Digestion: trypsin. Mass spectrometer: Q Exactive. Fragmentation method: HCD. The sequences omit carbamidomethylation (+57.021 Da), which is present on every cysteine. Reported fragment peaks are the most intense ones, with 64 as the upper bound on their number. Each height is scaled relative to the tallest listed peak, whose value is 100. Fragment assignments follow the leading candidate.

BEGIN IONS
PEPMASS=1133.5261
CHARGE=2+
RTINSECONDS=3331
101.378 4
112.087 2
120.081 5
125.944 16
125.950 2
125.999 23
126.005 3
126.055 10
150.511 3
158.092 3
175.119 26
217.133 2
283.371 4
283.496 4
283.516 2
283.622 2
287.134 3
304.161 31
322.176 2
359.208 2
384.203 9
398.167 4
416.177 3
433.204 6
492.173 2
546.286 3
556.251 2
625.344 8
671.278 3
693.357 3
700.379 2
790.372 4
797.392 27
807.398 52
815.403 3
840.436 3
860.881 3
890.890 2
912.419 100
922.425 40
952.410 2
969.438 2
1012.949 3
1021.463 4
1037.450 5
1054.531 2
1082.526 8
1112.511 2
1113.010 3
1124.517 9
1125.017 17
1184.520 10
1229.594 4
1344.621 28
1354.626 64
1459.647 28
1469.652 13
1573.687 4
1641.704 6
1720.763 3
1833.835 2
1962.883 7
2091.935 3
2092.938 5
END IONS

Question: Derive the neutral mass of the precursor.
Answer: 2265.038 Da, calculated as (m/z − 1.00728) × 2.

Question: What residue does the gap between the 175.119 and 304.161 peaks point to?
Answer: Taking the difference yields 129.042, in agreement with glutamate (E), residue mass 129.043.

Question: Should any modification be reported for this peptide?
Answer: Yes, the following: cyclisation to pyroglutamate on the N-terminus.

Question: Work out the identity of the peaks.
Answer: {"y1+": 175.119, "y2+": 304.161, "y3+": 433.204, "y4+": 546.286, "y5+": 693.357, "y6+": 807.398, "y7+": 922.425, "y8+": 1037.450, "y9+": 1184.520, "y11+": 1354.626, "y12+": 1469.652, "y14+": 1641.704, "y17++": 1021.463, "b3+": 322.176, "b5+": 625.344, "b7+": 797.392, "b8+": 912.419, "b9+": 969.438, "b10+": 1082.526, "b11+": 1229.594, "b12+": 1344.621, "b13+": 1459.647, "b14+": 1573.687, "b15+": 1720.763, "b15++": 860.881, "b16+": 1833.835, "b17+": 1962.883, "b18+": 2091.935, "y1-NH3+": 158.092, "y2-NH3+": 287.134, "y3-NH3+": 416.177, "y6-NH3+": 790.372, "y15-NH3++": 890.890, "y17-NH3++": 1012.949, "b9-NH3+": 952.410, "a10+": 1054.531, "precursor-H2O++": 1124.517, "precursor-NH3++": 1125.017, "internal FDDN": 492.173, "R-NH3 immonium": 112.087, "F immonium": 120.081, "b18+ iso1": 2092.938}

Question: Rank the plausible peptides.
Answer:
1) [-17.0265]-QLPFRGDDGIFDDNFIEER	99%

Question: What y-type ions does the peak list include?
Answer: y1, y2, y3, y4, y5, y6, y7, y8, y9, y11, y12, y14 and y17.

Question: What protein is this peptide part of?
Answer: Sorting nexin-3 (SNX3, O60493), residues 100 to 118.